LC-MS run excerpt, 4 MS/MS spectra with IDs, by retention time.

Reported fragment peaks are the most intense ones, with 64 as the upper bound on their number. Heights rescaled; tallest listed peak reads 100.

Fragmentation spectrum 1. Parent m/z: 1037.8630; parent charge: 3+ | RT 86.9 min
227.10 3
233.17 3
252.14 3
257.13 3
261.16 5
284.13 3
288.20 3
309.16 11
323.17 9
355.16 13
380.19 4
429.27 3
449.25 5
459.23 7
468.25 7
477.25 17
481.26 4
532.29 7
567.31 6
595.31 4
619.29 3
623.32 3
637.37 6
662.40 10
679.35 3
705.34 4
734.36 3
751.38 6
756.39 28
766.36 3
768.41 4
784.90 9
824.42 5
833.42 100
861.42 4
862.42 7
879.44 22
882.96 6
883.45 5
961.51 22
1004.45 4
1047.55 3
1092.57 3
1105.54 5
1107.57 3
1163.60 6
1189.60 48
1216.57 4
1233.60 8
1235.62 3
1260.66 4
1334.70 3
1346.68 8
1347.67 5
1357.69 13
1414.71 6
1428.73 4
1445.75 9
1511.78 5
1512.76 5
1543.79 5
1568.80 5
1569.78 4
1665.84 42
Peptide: LFFSQQQPEQLVPGPGPAPMPSDFQVLR as its M+1 isotope
Assignment confidence: probable, 90%
Backbone bonds with an ion: 17 of 27; Protein: GDH/6PGL endoplasmic bifunctional protein (H6PD, O95479); Residues the ladder does not order: L1-F2, F3-Q5, P8-E9, P19-M20, P21-D23, F24-V26, L27-R28
Peak labels: int(PE) 227.10 | a2 233.17 | int(PGP) 252.14 | int(QQ) 257.13 | b2 261.16 | y2 288.20 | int(PGPG) 309.16 | int(PGPA) 323.17 | int(QPE) 355.16 | int(PEQL) 468.25 | b4-18 477.25 | y8(2+) 481.26 | int(PEQLV) 567.31 | y10(2+) 595.31 | b5 623.32 | y5 662.40 | y12(2+) 679.35 | b6-17 734.36 | b6 751.38 | y14(2+) 756.39 | y15(2+) 784.90 | y16-18(2+) 824.42 | y16(2+) 833.42 | b7-18 861.42 | b7-17 862.42 | b7 879.44 | y17(2+) 882.96 | y8 961.51 | b9 1105.54 | y21-18(2+) 1107.57 | y10 1189.60 | b10-17 1216.57 | b10 1233.60 | y23-18(2+) 1235.62 | y11 1260.66 | b11 1346.68 | y12 1357.69 | y13 1414.71 | b12-17 1428.73 | b12 1445.75 | y14 1511.78 | y15 1568.80 | y16 1665.84

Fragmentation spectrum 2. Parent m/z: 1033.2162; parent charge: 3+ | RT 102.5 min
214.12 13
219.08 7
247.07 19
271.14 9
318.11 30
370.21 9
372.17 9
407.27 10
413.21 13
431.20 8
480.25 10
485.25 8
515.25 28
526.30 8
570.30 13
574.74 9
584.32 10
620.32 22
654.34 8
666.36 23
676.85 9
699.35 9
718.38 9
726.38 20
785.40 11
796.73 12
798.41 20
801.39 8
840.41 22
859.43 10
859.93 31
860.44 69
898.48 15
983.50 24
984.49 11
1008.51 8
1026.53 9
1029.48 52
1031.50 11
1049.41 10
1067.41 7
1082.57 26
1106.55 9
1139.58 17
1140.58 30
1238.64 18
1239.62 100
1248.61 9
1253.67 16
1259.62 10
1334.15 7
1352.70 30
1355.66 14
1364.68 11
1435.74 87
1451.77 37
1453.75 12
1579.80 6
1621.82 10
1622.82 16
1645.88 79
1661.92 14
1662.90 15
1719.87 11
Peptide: YAHLVDVGQVGVNVPIPVPLPMFSFTGSR as its M+1 isotope
Assignment confidence: probable, 90%
Backbone bonds with an ion: 15 of 28; Protein: Methylmalonate-semialdehyde/malonate-semialdehyde dehydrogenase [acylating], mitochondrial (ALDH6A1, Q02252); Residues the ladder does not order: Y1-H3, G8-Q9, P15-I16, P17-V18, P19-L20, P21-M22, F23-R29
Peak labels: int(VN) 214.12 | int(GVN) 271.14 | int(VGVN) 370.21 | b3 372.17 | int(VPIP) 407.27 | b4 485.25 | y9(2+) 515.25 | b11(2+) 570.30 | b5 584.32 | y11(2+) 620.32 | b13(2+) 676.85 | b6 699.35 | y13(2+) 718.38 | b14(2+) 726.38 | b7 798.41 | y7 801.39 | b9 983.50 | y9 1029.48 | b10 1082.57 | b11 1139.58 | b11 isotope 1140.58 | b12 1238.64 | y11 1239.62 | b13 1352.70 | y13 1435.74 | b14 1451.77 | y15 1645.88 | b16 1661.92

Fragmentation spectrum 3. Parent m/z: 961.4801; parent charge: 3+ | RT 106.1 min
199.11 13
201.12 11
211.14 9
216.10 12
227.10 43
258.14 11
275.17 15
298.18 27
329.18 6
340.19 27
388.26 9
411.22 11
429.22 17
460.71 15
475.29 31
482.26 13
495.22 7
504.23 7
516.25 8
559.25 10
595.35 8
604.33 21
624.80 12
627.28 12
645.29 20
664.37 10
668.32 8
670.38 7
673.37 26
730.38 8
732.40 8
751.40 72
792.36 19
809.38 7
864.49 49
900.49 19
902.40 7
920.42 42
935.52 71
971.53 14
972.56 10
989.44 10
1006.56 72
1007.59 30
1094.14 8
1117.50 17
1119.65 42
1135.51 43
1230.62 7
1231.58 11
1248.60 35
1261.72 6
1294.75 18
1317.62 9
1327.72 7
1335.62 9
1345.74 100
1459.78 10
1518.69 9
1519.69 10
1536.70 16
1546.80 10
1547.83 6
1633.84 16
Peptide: SPLMSEFQSQISSNPELAAIFESIQK as its M+1 isotope
Assignment confidence: probable, 90%
Backbone bonds with an ion: 19 of 25; Protein: Cullin-associated NEDD8-dissociated protein 1 (CAND1, Q86VP6); Residues the ladder does not order: S1-L3, S9-Q10, P15-L17, Q25-K26
Peak labels: int(PE-28) 199.11 | int(IS) 201.12 | int(PL) 211.14 | int(QS) 216.10 | int(PE) 227.10 | y2-17 258.14 | y2 275.17 | b3 298.18 | int(SQI) 329.18 | int(PEL) 340.19 | y3 388.26 | int(PELA) 411.22 | b4 429.22 | y4 475.29 | int(PELAA) 482.26 | b5 516.25 | y5 604.33 | b6-18 627.28 | b6 645.29 | y12(2+) 673.37 | y6 751.40 | b7 792.36 | y7 864.49 | b8 920.42 | y8 935.52 | b9-18 989.44 | y9 1006.56 | b10-18 1117.50 | b10 1135.51 | b11 1248.60 | b12-18 1317.62 | y12-18 1327.72 | b12 1335.62 | y12 1345.74 | y13 1459.78 | b14-18 1518.69 | b14-18 isotope 1519.69 | b14 1536.70 | y14 1546.80 | y15 1633.84

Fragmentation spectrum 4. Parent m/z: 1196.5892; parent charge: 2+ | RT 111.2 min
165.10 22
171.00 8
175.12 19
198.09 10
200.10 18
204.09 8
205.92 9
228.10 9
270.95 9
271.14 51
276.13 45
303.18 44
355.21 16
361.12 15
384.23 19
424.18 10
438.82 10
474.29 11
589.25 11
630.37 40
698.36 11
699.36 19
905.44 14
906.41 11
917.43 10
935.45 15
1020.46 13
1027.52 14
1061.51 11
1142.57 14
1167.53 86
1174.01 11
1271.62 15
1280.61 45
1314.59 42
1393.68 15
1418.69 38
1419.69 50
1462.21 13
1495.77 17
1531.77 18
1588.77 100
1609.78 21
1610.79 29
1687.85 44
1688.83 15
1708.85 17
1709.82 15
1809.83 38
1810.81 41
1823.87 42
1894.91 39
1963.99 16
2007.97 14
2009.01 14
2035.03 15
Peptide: AQALLADVDTLLFDC[Carbamidomethyl]DGVLWR as its M+1 isotope
Assignment confidence: probable, 90%
Backbone bonds with an ion: 15 of 20; Protein: Glycerol-3-phosphate phosphatase (PGP, A6NDG6); Residues the ladder does not order: A1-Q2, D9-T10, C15-D16, G17-V18, L19-W20
Peak labels: y1 175.12 | b2 200.10 | b3 271.14 | b4 384.23 | y3 474.29 | y5 630.37 | y7 905.44 | y8 1020.46 | y9 1167.53 | y10 1280.61 | y11 1393.68 | y13 1609.78 | y13 isotope 1610.79 | y14 1708.85 | y15 1823.87 | y16 1894.91 | y17 2007.97

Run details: Material from Homo sapiens was analysed. Conditions of this sample: material: lung tissue; clinical group: lung adenocarcinoma tumor; method: nanoLC-MS/MS, Q Exactive Plus, data-dependent, label-free. Proteolysis: trypsin. The fragments were produced by HCD.